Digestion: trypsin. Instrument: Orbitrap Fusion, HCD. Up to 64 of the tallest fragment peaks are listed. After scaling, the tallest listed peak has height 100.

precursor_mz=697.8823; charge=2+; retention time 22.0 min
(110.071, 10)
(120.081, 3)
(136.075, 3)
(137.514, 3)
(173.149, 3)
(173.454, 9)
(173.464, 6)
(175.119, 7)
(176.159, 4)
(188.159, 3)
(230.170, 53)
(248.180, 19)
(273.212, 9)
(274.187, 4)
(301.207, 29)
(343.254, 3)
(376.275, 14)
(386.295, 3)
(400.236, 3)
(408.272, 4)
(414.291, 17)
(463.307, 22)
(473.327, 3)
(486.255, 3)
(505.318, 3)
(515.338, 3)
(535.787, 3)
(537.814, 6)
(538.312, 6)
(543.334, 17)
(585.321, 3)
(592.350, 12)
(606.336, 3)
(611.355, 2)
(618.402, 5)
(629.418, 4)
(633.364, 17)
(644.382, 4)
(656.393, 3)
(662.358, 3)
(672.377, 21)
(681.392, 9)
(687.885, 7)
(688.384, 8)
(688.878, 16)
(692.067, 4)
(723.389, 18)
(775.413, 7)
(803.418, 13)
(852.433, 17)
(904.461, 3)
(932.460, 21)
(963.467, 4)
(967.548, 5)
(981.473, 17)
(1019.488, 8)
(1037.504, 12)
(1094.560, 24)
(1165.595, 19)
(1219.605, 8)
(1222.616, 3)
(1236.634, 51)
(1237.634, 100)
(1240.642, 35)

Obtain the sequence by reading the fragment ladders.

For precursor m/z 697.8823 and charge 2+: neutral mass 1393.750 Da.

Beginning at water plus a proton (19.018), read the y ions from the C-terminus:
y1 376.275: +357.257 = K(+229.16)
y2 463.307: +87.032 = S
y3 592.350: +129.043 = E
y4 723.389: +131.039 = M
y5 852.433: +129.044 = E
y6 981.473: +129.040 = E
y7 1094.560: +113.087 = L/I
Gap between the last y ion and the whole peptide (MH+): 300.20 = A with the terminal +229.16

In the b series, reading runs from the N-terminus and begins at a proton (1.007):
b1 301.207: +300.200 = A with the terminal +229.16
b2 414.291: +113.084 = L/I
b3 543.334: +129.043 = E
b4 672.377: +129.043 = E
b5 803.418: +131.041 = M
b6 932.460: +129.042 = E
b7 1019.488: +87.028 = S
From the last b ion to the whole peptide (MH+ - H2O): 357.26 = K(+229.16)

Match: [TMT6plex]-ALEEMESK[TMT6plex], calculated mass 1393.753 Da. Telling L from I takes more than these masses.

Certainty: 99%
Identified fragments: 230.170 [intact tag], 273.212 [a1], 301.207 [b1], 376.275 [y1], 386.295 [a2], 414.291 [b2], 463.307 [y2], 515.338 [a3], 543.334 [b3], 592.350 [y3], 644.382 [a4], 672.377 [b4], 688.878 [prec-18^2], 723.389 [y4], 803.418 [b5], 852.433 [y5], 904.461 [a6], 932.460 [b6], 963.467 [y6-18], 981.473 [y6], 1019.488 [b7], 1094.560 [y7]